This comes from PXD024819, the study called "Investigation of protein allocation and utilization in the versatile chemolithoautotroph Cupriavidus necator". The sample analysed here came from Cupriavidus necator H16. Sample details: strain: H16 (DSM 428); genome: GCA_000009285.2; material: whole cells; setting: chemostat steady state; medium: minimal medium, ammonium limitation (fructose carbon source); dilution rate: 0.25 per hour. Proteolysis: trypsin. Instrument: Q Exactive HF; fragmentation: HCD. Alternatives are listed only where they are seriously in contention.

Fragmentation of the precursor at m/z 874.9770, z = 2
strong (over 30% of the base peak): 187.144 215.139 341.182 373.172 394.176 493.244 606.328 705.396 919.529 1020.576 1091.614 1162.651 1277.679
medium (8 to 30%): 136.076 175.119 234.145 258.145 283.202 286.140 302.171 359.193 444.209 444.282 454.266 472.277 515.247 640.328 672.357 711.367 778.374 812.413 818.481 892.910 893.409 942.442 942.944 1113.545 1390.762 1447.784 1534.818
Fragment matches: 187.144 a2, 215.139 b2, 234.145 y2, 258.145 internal LSG, 286.140 internal GLD, 302.171 b3, 341.182 b4-18, 359.193 b4, 373.172 internal SGLD, 394.176 y3, 444.282 a5, 454.266 b5-18, 472.277 b5, 493.244 y4, 606.328 y5, 640.328 b7-18, 705.396 y6, 711.367 b8-18, 812.413 b9-18, 818.481 y7, 919.529 y8, 1020.576 y9, 1091.614 y10, 1162.651 y11, 1277.679 y12, 1390.762 y13, 1447.784 y14, 1534.818 y15
Proposed peptide: TLSGLDAATTLVIVC(cam)SK, confident
Elemental formula: C75H133N19O26S; Cleavages seen: 14 of 16; Protein: Glucose-6-phosphate isomerase (pgi, A0A367PP89); Protein positions: 194-210; Order taken from the database: T1-L2, S16-K17